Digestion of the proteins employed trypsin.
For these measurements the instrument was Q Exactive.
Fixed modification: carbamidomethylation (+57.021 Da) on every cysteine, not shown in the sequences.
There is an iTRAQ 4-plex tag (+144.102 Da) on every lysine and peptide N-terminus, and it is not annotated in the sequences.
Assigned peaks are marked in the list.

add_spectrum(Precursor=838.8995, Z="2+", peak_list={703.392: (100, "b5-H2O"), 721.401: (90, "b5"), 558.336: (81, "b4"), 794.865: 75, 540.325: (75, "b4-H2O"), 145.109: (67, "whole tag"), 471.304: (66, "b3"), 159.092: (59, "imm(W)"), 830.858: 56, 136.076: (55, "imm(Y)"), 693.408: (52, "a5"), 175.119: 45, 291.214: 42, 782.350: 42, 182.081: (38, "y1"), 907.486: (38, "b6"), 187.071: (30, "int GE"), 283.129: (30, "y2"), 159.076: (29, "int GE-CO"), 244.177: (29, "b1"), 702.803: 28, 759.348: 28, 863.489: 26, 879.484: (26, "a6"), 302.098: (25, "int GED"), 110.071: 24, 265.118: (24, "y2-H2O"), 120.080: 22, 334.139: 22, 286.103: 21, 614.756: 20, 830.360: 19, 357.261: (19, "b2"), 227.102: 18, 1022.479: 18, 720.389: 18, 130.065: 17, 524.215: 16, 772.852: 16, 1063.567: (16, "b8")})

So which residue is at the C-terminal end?
It is tyrosine (Y).

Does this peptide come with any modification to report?
The answer is no.

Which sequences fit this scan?
- VLNSYWVGEDSTY, very strong

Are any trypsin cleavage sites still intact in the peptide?
Zero missed sites.